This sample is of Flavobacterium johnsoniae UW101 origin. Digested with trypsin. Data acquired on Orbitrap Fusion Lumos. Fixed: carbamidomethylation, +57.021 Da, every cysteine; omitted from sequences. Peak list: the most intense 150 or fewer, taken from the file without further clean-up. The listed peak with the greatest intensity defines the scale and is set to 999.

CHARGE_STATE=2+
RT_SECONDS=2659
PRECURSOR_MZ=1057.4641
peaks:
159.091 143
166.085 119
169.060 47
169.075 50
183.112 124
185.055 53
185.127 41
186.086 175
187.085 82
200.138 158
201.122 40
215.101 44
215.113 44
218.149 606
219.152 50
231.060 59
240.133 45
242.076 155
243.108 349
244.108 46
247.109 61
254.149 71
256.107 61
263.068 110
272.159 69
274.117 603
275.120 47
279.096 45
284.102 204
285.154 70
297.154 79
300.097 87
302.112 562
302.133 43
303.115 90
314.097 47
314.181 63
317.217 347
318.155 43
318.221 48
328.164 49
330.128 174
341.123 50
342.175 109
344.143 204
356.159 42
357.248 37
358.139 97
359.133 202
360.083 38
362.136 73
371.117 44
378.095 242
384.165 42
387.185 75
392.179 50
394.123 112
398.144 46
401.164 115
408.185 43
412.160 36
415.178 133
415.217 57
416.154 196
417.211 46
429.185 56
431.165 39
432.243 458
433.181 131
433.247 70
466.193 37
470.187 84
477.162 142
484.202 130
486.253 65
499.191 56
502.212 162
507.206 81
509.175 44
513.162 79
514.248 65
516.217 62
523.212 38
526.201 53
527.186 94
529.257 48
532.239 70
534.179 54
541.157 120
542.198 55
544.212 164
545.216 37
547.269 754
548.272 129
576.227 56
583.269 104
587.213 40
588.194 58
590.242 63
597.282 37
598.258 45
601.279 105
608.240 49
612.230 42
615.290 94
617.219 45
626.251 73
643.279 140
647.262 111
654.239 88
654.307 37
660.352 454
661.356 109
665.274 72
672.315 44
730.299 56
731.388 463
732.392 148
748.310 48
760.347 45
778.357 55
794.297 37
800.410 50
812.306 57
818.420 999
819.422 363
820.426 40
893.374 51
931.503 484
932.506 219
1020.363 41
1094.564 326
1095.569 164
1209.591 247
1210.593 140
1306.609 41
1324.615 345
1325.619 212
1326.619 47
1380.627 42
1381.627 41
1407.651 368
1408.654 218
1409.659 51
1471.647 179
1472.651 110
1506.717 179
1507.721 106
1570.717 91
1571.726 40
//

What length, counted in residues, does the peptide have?
Number of residues: 19.

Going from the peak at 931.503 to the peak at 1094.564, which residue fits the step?
Delta = 163.061; match: tyrosine (Y) (residue mass 163.063).

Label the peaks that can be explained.
218.15 [y2 +AK], 317.22 [y3 +V], 432.24 [y4 +D], 547.27 [y5 +D], 660.35 [y6 +I], 731.39 [y7 +A], 818.42 [y8 +S], 931.50 [y9 +L], 1094.56 [y10 +Y], 1209.59 [y11 +D], 1324.62 [y12 +D], 1471.65 [y13 +M[Oxidation]], 1570.72 [y14 +V], 302.11 [b2 +DW], 359.13 [b3 +G], 416.15 [b4 +G], 544.21 [b5 +Q], 643.28 [b6 +V], 1020.36 [b9 +M[Oxidation]DD], 200.14 [y2-18], 201.12 [y2-17], 415.22 [y4-17], 529.26 [y5-18], 800.41 [y8-18], 1306.61 [y12-18], 1407.65 [y13-64], 1506.72 [y14-64], 284.10 [b2-18], 341.12 [b3-18], 398.14 [b4-18], 526.20 [b5-18], 527.19 [b5-17], 626.25 [b6-17], 274.12 [a2], 516.22 [a5], 185.13 [internal AI], 186.09 [internal GQ], 215.10 [internal DV], 231.06 [internal DD], 243.11 [internal GGQ], 244.11 [internal WG], 247.11 [internal VM[Oxidation]], 254.15 [internal LSA-18], 263.07 [internal M[Oxidation]D], 272.16 [internal LSA], 279.10 [internal DY], 285.15 [internal GQV], 330.13 [internal DDV], 342.18 [internal GGQV], 344.14 [internal IDD], 362.14 [internal VM[Oxidation]D], 378.10 [internal M[Oxidation]DD], 387.19 [internal SAID], 392.18 [internal DYL], 394.12 [internal DDY], 401.16 [internal DDVA], 415.18 [internal AIDD], 429.19 [internal WGGQ], 477.16 [internal VM[Oxidation]DD], 507.21 [internal DDYL], 541.16 [internal M[Oxidation]DDY], 159.09 [W immonium], 219.15 [y2 M+1], 275.12 [a2 M+1], 303.12 [b2 M+1], 318.22 [y3 M+1], 433.25 [y4 M+1], 545.22 [b5 M+1], 548.27 [y5 M+1], 661.36 [y6 M+1], 732.39 [y7 M+1], 819.42 [y8 M+1], 820.43 [y8 M+2], 932.51 [y9 M+1], 1095.57 [y10 M+1], 1210.59 [y11 M+1], 1325.62 [y12 M+1], 1326.62 [y12 M+2], 1408.65 [y13-64 M+1], 1409.66 [y13-64 M+2], 1472.65 [y13 M+1], 1507.72 [y14-64 M+1], 1571.73 [y14 M+1]

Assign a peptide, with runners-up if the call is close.
DWGGQVM[Oxidation]DDYLSAIDDVAK (99%)

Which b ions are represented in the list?
b2, b3, b4, b5, b6 and b9.

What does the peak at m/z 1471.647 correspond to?
The ion at m/z 1471.647 is y13, corresponding to the last 13 residues (MDDYLSAIDDVAK), charge 1+.

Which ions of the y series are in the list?
y2, y3, y4, y5, y6, y7, y8, y9, y10, y11, y12, y13 and y14.

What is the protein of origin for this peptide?
Peptidase S9, prolyl oligopeptidase active site domain protein (Fjoh_0636, A5FM97), residues 459 to 477.